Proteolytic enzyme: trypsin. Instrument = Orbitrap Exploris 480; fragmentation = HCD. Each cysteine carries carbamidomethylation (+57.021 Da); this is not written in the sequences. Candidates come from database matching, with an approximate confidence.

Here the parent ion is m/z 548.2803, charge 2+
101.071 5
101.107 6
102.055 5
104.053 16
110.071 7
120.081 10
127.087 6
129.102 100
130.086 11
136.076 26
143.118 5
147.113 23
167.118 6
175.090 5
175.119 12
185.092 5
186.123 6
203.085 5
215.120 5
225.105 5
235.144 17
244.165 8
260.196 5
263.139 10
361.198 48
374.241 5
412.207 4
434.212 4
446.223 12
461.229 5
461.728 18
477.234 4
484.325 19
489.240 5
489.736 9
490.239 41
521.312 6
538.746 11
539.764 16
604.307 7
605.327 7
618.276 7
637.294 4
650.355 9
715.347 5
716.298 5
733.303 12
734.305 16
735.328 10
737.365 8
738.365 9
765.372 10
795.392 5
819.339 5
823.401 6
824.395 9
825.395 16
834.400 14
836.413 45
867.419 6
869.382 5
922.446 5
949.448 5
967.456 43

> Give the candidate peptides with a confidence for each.
* KMADEFNLK - very high

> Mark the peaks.
y1 (147.113); y2 (260.196); y3 (374.241); y4 (521.312); y5 (650.355); y6 (765.372); y7 (836.413); y8 (967.456); b8 (949.448); y1-H2O (129.102); y1-NH3 (130.086); b7-NH3 (819.339); a1 (101.107); precursor-NH3++ (539.764); immonium E (102.055); immonium M (104.053); immonium F (120.081)

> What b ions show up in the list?
b8.

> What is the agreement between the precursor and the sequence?
The error is +2.8 ppm relative to the theoretical m/z of 548.2788.

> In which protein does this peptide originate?
Riboflavin biosynthesis protein RibBA (ribBA, A0A6N2X9U1, Bacteroides intestinalis), residues 183 to 191.